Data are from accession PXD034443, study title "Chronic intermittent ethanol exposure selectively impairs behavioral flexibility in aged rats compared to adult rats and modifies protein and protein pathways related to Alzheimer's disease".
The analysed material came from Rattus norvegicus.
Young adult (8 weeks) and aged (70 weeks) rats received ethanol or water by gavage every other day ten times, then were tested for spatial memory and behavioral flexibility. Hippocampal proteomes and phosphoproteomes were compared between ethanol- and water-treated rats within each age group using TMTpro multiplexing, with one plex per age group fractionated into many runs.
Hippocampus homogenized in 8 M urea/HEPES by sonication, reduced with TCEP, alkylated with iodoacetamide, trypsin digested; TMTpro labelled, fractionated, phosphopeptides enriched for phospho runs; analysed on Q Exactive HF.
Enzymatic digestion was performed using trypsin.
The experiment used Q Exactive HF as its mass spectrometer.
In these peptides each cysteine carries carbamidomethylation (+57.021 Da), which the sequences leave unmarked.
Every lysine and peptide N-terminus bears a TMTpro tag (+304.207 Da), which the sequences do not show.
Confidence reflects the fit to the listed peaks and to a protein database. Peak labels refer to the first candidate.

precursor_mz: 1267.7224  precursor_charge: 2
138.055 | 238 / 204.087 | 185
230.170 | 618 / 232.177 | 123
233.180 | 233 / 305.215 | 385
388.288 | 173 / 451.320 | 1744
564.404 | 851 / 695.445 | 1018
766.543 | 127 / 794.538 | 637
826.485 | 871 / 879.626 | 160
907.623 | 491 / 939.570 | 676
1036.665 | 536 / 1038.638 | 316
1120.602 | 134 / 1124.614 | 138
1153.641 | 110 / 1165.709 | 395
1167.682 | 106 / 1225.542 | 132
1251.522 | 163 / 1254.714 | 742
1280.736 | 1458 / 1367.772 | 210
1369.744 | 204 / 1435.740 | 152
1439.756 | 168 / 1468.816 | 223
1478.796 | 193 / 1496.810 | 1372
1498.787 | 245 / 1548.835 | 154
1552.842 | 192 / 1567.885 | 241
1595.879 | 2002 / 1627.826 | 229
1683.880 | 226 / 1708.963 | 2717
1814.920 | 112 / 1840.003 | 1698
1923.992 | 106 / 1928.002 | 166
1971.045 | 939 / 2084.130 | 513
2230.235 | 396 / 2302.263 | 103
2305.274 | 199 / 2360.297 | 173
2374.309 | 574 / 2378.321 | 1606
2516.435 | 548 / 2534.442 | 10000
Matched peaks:
y1 +K	451.32
y2 +I	564.40
y3 +M	695.45
y4 +M	826.49
y5 +L	939.57
y6 +V	1038.64
y7 +E	1167.68
y8 +S	1254.71
y9 +D	1369.74
y10 +E	1498.79
y11 +E	1627.83
b2 +GK	794.54
b3 +I	907.62
b4 +E	1036.67
b5 +E	1165.71
b6 +D	1280.74
b7 +S	1367.77
b8 +E	1496.81
b9 +V	1595.88
b10 +L	1708.96
b11 +M	1840.00
b12 +M	1971.05
b13 +I	2084.13
b8-H2O	1478.80
a2	766.54
a3	879.63
a8	1468.82
a9	1567.89
p	2534.44
intact tag	305.22
Plausible peptides: {"GKIEEDSEVLMMIK": "99%"}
Calculated monoisotopic mass: 2533.4317 Da
Share of listed intensity explained: 81%
Bond coverage: 12 of 13
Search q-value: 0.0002
Organism: Rattus norvegicus